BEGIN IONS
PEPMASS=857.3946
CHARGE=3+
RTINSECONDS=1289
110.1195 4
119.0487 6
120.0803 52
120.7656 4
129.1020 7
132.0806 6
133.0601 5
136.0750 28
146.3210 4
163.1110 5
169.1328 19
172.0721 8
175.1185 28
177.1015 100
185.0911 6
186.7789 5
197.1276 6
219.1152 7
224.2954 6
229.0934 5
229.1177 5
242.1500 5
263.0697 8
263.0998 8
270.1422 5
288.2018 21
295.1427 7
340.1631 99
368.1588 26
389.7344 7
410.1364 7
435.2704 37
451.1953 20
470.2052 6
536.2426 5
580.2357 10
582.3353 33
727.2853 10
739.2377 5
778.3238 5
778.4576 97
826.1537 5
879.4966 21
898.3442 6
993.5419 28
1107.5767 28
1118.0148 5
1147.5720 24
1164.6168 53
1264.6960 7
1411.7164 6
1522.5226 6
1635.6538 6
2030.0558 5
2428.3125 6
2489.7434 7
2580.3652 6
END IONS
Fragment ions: {"imm. F": 120.0803, "imm. Y": 136.0750, "internal-PV-CO": 169.1328, "internal-GN": 172.0721, "y1": 175.1185, "a1": 177.1015, "internal-PV": 197.1276, "internal-NN": 229.0934, "internal-DM(+15.99)": 263.0697, "internal-FD": 263.0998, "y2": 288.2018, "internal-FF": 295.1427, "a2": 340.1631, "b2": 368.1588, "y6++": 389.7344, "internal-FDM(+15.99)": 410.1364, "y3": 435.2704, "b3-H2O": 451.1953, "b4-H2O": 580.2357, "y4": 582.3353, "b5": 727.2853, "y6": 778.4576, "y7": 879.4966, "b7": 898.3442, "y8": 993.5419, "y9": 1107.5767, "y10-NH3": 1147.5720, "y10": 1164.6168}
Best match: (+57.02)-FYTEEGNFDM(+15.99)VGNNTPVFFIR 70%
Observed mass: 2569.162 Da

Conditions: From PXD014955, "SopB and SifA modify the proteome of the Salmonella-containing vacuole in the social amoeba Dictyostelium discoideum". The study covers Dictyostelium discoideum and Salmonella enterica subsp. enterica serovar Typhimurium str. 14028S. Vacuole-enriched fractions run on NuPAGE 4-12% gel, each lane cut into 10 slices, reduced, alkylated, in-gel trypsin digestion, C18 desalting; nano-LC (EASY-nLC 1000, 15 cm C18, 30 min gradient) on Q Exactive Plus, DDA top-10 HCD. Recorded for this sample: fraction: gel slice 5. The protease used was trypsin. The method of fragmentation was HCD.